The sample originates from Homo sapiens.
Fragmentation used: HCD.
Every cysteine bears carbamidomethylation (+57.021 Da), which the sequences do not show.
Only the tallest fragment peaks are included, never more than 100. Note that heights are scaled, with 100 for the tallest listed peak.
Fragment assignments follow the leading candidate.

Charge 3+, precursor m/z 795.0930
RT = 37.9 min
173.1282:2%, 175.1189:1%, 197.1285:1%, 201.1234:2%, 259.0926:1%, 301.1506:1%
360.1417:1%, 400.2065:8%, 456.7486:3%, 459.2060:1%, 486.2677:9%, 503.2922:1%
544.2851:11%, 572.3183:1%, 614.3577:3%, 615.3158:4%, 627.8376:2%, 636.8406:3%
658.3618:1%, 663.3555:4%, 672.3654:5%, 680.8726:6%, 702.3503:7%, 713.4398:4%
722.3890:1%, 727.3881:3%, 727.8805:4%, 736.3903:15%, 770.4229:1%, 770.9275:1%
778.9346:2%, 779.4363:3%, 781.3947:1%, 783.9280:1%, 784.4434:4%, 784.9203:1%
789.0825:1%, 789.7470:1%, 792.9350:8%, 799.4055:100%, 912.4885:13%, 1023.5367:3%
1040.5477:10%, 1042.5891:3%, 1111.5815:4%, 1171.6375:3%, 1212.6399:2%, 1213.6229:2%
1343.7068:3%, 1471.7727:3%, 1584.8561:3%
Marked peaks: y1 +R 175.1189, y5 544.2851, y6 +A 615.3158, y7 +S 702.3503, y8 +P 799.4055, y8^2 400.2065, y9 +L 912.4885, y9^2 456.7486, y10 +Q 1040.5477, y11 +A 1111.5815, y12 +T 1212.6399, b4 486.2677, b5 +K 614.3577, b6 +V 713.4398, b9 +SLE 1042.5891, b10 +E 1171.6375, b11^2 +T 636.8406, b12 +A 1343.7068, b12^2 672.3654, b13 +Q 1471.7727, b13^2 736.3903, b14 +L 1584.8561, b14^2 792.9350, y8-18 781.3947, y10-17 1023.5367, b11-18^2 627.8376, b12-18^2 663.3555, b13-18^2 727.3881, b13-17^2 727.8805, b14-18^2 783.9280, parent-18^3 789.0825, SL-28 internal 173.1282, SL internal 201.1234, EE internal 259.0926, TAQ internal 301.1506, EET internal 360.1417, SLEE internal 459.2060
Peptide: RTLDKVSLEETAQLPSAPQGSR
Estimated probability: 99%
Alternatives: none
Calculated monoisotopic mass: 2382.2503 Da | Intensity explained: 90% | Cleavages seen: 13 of 21 | From protein: Partner of Y14 and mago (PYM1, Q9BRP8) | Position in protein: 111-132 | Observed mass: 2382.257 Da